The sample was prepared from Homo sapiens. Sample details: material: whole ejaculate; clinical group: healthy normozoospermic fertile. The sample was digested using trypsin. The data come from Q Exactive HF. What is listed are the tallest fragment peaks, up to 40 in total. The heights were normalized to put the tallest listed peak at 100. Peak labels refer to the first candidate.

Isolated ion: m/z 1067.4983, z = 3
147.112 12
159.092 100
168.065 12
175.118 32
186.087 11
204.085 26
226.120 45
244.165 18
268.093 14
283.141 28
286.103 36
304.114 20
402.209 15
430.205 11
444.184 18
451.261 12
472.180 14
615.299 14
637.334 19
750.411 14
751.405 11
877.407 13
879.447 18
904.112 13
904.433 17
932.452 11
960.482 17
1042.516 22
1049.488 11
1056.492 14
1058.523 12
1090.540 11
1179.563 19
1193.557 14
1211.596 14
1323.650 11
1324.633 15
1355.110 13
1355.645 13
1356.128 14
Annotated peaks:
175.118	y1 +R
451.261	y3 +YI
637.334	y5 +GE
750.411	y6 +L
879.447	y7 +E
1042.516	y8 +Y
1179.563	y9 +H
877.407	y14^2+
1355.645	y23^2+
304.114	b3 +ESS
932.452	y15-18^2+
1323.650	y23-64^2+
286.103	b3-18
472.180	b4-18
186.087	int(QG)
226.120	int(PQ)
283.141	int(PQG)
430.205	int(PQGF)
159.092	imm W
Putative IDs:
- ESSWPQGFGQLTQLGM[Oxidation]EQHYELGEYIR as its M+1 isotope - 85%
Modified residues: oxidation on M16 | Formula: C142H207N37O46S | Share of listed intensity explained: 60% | Backbone bonds with an ion: 10 of 26 | Protein: Prostatic acid phosphatase (ACP3, P15309) | Residues: 60-86